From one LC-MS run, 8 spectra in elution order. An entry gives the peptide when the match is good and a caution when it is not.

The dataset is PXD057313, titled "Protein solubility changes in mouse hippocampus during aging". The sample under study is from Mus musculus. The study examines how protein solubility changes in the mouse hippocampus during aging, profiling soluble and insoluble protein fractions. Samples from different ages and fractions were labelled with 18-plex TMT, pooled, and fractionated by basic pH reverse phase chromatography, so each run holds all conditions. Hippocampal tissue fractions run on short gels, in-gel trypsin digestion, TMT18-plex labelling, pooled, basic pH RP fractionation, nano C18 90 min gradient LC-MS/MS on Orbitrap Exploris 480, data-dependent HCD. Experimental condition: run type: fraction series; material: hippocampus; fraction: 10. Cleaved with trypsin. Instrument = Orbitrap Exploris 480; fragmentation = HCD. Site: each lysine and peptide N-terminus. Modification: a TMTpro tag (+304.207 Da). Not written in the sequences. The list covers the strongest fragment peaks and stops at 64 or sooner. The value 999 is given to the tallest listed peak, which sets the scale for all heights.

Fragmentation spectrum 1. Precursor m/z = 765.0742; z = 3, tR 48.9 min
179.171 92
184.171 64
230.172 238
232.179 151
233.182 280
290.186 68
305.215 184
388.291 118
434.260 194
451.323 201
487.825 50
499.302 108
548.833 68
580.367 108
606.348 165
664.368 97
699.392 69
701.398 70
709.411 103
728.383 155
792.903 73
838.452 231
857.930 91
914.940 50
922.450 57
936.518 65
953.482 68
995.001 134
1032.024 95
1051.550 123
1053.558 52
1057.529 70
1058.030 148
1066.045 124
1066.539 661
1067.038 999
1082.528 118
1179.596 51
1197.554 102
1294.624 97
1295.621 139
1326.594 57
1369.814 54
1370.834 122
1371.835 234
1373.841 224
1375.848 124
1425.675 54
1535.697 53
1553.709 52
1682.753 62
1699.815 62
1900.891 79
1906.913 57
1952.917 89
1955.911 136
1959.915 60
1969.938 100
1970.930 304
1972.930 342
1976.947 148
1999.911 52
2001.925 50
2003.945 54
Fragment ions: y1 +K = 451.323, y2 +E = 580.367, y3 +E = 709.411, y4 +E = 838.452, y5 +D = 953.482, y6 +E = 1082.528, y7 +D = 1197.554, y8 +E = 1326.594, b1 +E = 434.260, b4++ +TKE = 548.833, b5++ +D = 606.348, b7++ +ED = 728.383, b8++ +E = 792.903, tag ion = 305.215
Suggested sequence: ETKEDEDEEEK
Assignment confidence: 0.99
Modified residues: only the fixed ones | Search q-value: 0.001 | Observed mass: 2292.201 Da

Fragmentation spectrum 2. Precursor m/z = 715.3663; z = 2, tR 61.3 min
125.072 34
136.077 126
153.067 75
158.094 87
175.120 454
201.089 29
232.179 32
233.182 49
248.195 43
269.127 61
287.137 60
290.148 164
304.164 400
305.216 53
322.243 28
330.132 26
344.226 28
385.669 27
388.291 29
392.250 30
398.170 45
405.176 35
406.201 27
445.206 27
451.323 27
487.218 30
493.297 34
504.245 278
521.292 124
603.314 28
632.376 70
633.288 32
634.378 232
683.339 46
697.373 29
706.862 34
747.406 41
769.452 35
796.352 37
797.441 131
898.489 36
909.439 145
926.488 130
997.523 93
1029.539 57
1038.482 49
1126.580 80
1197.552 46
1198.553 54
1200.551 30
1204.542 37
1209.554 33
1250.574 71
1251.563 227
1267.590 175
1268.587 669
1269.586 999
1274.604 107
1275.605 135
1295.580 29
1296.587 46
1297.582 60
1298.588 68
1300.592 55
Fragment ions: y1 +R = 175.120, y2 +E = 304.164, y4 +AE = 504.245, y5 +E = 633.288, y6 +Y = 796.352, y7 +L = 909.439, y8 +E = 1038.482, b1 +S = 392.250, b2 +E = 521.292, b3 +L = 634.378, b4 +Y = 797.441, b5 +E = 926.488, b6 +A = 997.523, y1-NH3 = 158.094, y2-NH3 = 287.137, y4-NH3 = 487.218, a2 = 493.297, a4 = 769.452, a5 = 898.489, int EAE = 330.132, int ELY = 406.201, imm Y = 136.077, tag ion = 305.216
Suggested sequence: SELYEAEER
Assignment confidence: 0.99
Modified residues: only the fixed ones | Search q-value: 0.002 | Observed mass: 1428.718 Da

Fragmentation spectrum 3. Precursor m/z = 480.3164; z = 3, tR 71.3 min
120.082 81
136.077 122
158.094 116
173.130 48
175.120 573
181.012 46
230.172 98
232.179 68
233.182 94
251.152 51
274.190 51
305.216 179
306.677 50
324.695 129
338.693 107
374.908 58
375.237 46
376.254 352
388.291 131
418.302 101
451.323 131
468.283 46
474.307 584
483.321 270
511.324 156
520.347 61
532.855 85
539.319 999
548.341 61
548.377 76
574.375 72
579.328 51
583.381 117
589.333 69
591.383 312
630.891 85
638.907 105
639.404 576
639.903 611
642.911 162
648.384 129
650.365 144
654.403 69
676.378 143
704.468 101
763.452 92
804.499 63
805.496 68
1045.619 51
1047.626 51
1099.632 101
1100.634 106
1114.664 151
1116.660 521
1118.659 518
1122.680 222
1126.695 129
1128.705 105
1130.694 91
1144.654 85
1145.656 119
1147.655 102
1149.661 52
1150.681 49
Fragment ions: y1 +R = 175.120, y2 +V = 274.190, y3 +T = 375.237, y4 +V = 474.307, y5 +D = 589.333, y6++ +K = 511.324, b1 +L = 418.302, b3++ +KD = 483.321, b4++ +V = 532.855, b5++ +T = 583.381, y1-NH3 = 158.094, b5-H2O++ = 574.375, tag ion = 305.216
Suggested sequence: LKDVTVR
Assignment confidence: 0.95
Modified residues: only the fixed ones | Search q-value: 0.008 | Observed mass: 1437.927 Da

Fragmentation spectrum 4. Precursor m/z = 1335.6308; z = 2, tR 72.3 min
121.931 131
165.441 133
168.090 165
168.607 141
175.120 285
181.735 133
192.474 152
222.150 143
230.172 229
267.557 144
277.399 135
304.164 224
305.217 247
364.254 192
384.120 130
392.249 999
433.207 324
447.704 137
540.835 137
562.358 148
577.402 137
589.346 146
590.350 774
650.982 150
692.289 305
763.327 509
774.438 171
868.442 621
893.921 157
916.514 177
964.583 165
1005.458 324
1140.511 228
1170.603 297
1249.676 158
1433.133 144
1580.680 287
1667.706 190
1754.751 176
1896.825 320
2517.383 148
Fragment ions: y1 +R = 175.120, y2 +E = 304.164, y3 +E = 433.207, y6 +GSD = 692.289, y7 +A = 763.327, y9 +LE = 1005.458, y15 = 1580.680, y16 +S = 1667.706, y17 +S = 1754.751, y19 +AA = 1896.825, b1 +S = 392.249, b3 +PT = 590.350, b5 +PS = 774.438, b7 +AA = 916.514, a1 = 364.254, a3 = 562.358, tag ion = 305.217
Suggested sequence: SPTPSAASSSASNSELEAGSDEER
Assignment confidence: 0.99
Modified residues: only the fixed ones | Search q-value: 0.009 | Observed mass: 2669.247 Da

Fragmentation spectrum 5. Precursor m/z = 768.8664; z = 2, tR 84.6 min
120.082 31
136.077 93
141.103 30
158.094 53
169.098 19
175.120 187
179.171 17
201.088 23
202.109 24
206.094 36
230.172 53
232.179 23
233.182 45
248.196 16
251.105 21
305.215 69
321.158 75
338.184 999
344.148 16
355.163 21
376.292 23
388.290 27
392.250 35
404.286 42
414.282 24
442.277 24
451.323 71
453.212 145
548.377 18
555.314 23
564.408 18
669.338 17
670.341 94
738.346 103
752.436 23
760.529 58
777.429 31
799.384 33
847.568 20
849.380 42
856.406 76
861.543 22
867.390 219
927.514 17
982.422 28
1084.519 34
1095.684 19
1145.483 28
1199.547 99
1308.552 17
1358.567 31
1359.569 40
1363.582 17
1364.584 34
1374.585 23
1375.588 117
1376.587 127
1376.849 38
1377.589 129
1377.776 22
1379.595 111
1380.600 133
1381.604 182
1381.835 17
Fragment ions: y1 +R = 175.120, y2 +Y = 338.184, y3 +D = 453.212, y6 +GLD = 738.346, y7 +E = 867.390, y8 +D = 982.422, y9 +Y = 1145.483, b1 +S = 392.250, b2 +Y = 555.314, b3 +D = 670.341, b4 +E = 799.384, b5 +G = 856.406, b7 +LD = 1084.519, b8 +D = 1199.547, y1-NH3 = 158.094, y2-NH3 = 321.158, y7-H2O = 849.380, int LDD = 344.148, imm Y = 136.077, tag ion = 305.215
Suggested sequence: SYDEGLDDYR
Assignment confidence: 0.99
Modified residues: only the fixed ones | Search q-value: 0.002 | Observed mass: 1535.718 Da

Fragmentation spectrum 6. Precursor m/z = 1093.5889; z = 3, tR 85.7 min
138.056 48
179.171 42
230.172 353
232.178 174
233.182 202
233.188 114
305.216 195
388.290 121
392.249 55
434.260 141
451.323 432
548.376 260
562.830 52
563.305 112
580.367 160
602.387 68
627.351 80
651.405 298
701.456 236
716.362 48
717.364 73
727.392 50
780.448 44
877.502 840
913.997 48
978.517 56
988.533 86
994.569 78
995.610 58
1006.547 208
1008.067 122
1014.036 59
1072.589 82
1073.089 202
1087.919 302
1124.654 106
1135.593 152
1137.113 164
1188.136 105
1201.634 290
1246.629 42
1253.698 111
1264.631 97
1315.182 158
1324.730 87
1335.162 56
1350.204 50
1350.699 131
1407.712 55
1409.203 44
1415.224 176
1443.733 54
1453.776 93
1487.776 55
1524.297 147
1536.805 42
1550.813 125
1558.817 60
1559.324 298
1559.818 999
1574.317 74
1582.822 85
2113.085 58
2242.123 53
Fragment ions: y1 +K = 451.323, y2 +E = 580.367, y3 +A = 651.405, y4 +E = 780.448, y5 +P = 877.502, y6 +E = 1006.547, y7 +E = 1135.593, y8 +E = 1264.631, b1 +E = 434.260, b2 +E = 563.305, b3 +K = 995.610, b4 +E = 1124.654, b4++ = 562.830, b5 +E = 1253.698, b5++ = 627.351, b6 +A = 1324.730, b7 +E = 1453.776, b7++ = 727.392, b8 +E = 1582.822, b9++ +K = 1008.067, b10++ +E = 1072.589, b11++ +E = 1137.113, b12++ +E = 1201.634, b15++ +PEA = 1350.204, y6-H2O = 988.533, y8-H2O = 1246.629, parent-NH3+++ = 1087.919, tag ion = 305.216, b10++ M+1 = 1073.089, b15++ M+1 = 1350.699
Suggested sequence: EEKEEAEEKEEEPEAEK
Assignment confidence: 0.99
Modified residues: only the fixed ones | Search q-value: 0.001 | Observed mass: 3277.745 Da

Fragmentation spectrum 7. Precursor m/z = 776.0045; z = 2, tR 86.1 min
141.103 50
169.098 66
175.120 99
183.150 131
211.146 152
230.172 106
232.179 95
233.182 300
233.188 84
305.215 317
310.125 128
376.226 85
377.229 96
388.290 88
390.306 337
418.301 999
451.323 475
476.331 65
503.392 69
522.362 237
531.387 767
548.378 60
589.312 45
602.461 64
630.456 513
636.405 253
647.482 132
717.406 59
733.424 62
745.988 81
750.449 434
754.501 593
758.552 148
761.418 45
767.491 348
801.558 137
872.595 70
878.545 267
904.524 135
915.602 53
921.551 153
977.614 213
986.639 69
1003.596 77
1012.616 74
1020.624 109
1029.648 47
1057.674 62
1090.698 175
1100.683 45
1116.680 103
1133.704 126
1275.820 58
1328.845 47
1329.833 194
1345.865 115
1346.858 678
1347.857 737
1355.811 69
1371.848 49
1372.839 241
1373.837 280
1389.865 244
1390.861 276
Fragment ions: y1 +K = 451.323, y2 +A = 522.362, y5 +DRQ = 921.551, y6 +V = 1020.624, y7 +L = 1133.704, b1 +I = 418.301, b2 +L = 531.387, b3 +V = 630.456, b6 +DRQ = 1029.648, b7 +A = 1100.683, y5-NH3 = 904.524, y6-NH3 = 1003.596, y7-NH3 = 1116.680, b6-NH3 = 1012.616, a1 = 390.306, a2 = 503.392, a3 = 602.461, parent-NH3++ = 767.491, tag ion = 305.215
Suggested sequence: ILVDRQAK
Assignment confidence: 0.65
Other contenders: another sequence or form (confidence 0.35)
Observed mass: 1549.994 Da

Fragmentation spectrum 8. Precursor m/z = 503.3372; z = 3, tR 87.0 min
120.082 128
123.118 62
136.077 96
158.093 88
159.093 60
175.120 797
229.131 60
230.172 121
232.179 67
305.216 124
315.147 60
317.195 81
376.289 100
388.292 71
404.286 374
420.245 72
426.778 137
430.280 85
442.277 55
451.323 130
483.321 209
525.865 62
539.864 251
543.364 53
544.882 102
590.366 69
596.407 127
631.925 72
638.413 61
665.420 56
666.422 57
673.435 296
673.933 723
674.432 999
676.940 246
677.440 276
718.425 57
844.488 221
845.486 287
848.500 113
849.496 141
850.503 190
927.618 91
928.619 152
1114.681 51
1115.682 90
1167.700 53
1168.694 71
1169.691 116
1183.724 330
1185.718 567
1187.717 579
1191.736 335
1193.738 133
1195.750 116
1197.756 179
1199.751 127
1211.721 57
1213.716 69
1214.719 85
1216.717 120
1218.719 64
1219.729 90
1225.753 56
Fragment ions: y1 +R = 175.120, y3 +AA = 317.195, y4 +I = 430.280, y5 +L = 543.364, y7++ +KL = 544.882, b1 +D = 420.245, b2++ +K = 426.778, b3++ +L = 483.321, b4++ +L = 539.864, b5++ +I = 596.407, b6++ +A = 631.925, y1-NH3 = 158.093, y2-NH3 = 229.131, tag ion = 305.216
Suggested sequence: DKLLIAAR
Assignment confidence: 0.99
Modified residues: only the fixed ones | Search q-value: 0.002 | Observed mass: 1506.990 Da